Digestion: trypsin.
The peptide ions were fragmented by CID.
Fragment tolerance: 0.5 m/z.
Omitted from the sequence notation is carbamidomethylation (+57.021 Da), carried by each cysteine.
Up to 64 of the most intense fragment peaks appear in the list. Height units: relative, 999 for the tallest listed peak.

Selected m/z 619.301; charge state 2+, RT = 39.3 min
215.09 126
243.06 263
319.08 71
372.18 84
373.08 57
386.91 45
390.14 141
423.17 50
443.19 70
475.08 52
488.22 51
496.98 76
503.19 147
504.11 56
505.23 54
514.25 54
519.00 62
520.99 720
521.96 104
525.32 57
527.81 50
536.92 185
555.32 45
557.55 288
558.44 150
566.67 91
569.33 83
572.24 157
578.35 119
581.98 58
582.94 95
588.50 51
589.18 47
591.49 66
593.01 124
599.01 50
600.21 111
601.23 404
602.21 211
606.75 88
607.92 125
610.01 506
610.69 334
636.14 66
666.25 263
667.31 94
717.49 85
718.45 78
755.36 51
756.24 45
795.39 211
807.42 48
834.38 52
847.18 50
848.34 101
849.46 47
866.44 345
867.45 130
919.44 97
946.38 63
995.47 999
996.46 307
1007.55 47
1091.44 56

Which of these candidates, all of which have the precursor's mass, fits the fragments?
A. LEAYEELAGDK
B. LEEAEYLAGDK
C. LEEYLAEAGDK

Option: B; peptide: LEEAEYLAGDK.

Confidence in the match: almost certain
Assigned peaks: y9 995.47, prec-H2O²⁺ 610.01, y8 866.44, y9 isotope 996.46, b2 243.06, y6 666.25, y7 795.39, b5 572.24, y5 503.19, y4 390.14, y8 isotope 867.45, a2 215.09, b7 848.34, b8 919.44, y6 isotope 667.31, b3 or y4-H2O 372.18, y3 319.08, b4 443.19, b10 1091.44, y5 isotope 504.11, b7 isotope 849.46